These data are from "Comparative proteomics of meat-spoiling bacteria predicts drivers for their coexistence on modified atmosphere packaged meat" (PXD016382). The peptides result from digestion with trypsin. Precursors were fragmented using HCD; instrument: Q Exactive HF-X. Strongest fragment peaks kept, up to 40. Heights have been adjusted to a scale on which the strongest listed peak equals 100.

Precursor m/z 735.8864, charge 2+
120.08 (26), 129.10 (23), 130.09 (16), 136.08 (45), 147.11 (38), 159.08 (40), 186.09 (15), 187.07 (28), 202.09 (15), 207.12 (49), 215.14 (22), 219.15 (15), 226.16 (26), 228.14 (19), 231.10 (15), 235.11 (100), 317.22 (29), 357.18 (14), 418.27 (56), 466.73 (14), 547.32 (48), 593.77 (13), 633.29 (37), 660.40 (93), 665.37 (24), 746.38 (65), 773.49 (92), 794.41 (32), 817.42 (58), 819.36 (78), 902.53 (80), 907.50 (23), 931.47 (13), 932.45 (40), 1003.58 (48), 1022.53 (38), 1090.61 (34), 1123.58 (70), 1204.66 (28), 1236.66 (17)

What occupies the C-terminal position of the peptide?
Lysine, written K.

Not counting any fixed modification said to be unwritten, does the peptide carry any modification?
No modification to report.

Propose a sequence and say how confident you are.
* YAITDLESFNAVK (99%)

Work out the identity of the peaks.
m/z 120.08: immonium F
m/z 129.10: y1-H2O
m/z 130.09: y1-NH3
m/z 136.08: immonium Y
m/z 147.11: y1
m/z 207.12: a2
m/z 235.11: b2
m/z 317.22: y3
m/z 665.37: y6
m/z 794.41: y7
m/z 907.50: y8
m/z 1022.53: y9
m/z 1123.58: y10
m/z 1236.66: y11
Probable co-eluting peptide: DAPKYDELANSTEILETGIK, charge 3, m/z 736.38; its peaks: b2 187.07, y4 418.27, y5 547.32, y6 660.40, y7 773.49, b7 819.36, y8 902.53, b8 932.45, y9 1003.58, y10 1090.61, y11 1204.66